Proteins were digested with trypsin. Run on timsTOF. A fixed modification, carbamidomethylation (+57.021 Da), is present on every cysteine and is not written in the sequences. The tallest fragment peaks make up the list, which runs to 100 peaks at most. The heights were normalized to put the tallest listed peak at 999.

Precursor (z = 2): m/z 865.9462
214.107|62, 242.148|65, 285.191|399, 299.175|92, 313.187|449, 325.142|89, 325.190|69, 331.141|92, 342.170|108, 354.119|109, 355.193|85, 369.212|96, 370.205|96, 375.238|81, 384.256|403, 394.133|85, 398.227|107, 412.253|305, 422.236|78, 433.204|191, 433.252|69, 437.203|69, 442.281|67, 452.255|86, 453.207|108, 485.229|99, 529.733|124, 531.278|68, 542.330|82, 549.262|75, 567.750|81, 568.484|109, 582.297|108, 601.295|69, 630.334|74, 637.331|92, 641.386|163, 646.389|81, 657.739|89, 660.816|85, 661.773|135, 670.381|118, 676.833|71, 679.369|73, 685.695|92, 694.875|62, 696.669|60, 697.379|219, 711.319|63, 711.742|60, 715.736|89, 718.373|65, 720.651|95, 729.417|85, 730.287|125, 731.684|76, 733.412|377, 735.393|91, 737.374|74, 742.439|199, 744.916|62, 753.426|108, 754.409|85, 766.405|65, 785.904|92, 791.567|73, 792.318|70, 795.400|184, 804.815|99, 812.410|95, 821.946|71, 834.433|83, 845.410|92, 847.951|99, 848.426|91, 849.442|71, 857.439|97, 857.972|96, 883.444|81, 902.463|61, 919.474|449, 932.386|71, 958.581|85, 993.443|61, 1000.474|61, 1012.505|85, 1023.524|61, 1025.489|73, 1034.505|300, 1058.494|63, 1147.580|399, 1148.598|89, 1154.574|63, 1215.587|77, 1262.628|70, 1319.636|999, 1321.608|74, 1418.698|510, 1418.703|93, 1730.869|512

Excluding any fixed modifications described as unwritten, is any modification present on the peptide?
The answer is no.

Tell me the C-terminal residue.
R, that is, arginine.

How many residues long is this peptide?
Peptide length = 18 residues.

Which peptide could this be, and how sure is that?
AAGLVGDLDADSGLTLSR
Posterior probability: 99%

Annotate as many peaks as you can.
{"242.148": "AGL internal", "285.191": "a4", "313.187": "b4", "375.238": "y3", "384.256": "a5", "412.253": "b5", "646.389": "y6", "679.369": "b8-H2O", "697.379": "b8", "733.412": "y7", "766.405": "y15++", "785.904": "y16-H2O++", "812.410": "b9", "848.426": "y8", "857.439": "parent-NH3++", "883.444": "b10", "902.463": "y9-NH3", "919.474": "y9", "1034.505": "y10", "1147.580": "y11", "1262.628": "y12", "1319.636": "y13", "1418.703": "y14"}

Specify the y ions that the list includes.
y3, y6, y7, y8, y9, y10, y11, y12, y13, y14 and y15.

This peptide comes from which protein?
Probable threonine--tRNA ligase, cytoplasmic (TARS2, F1MX06), residues 661 to 678; it is shared, with other genes numbering 1.

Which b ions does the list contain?
b4, b5, b8, b9 and b10.

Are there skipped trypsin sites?
No.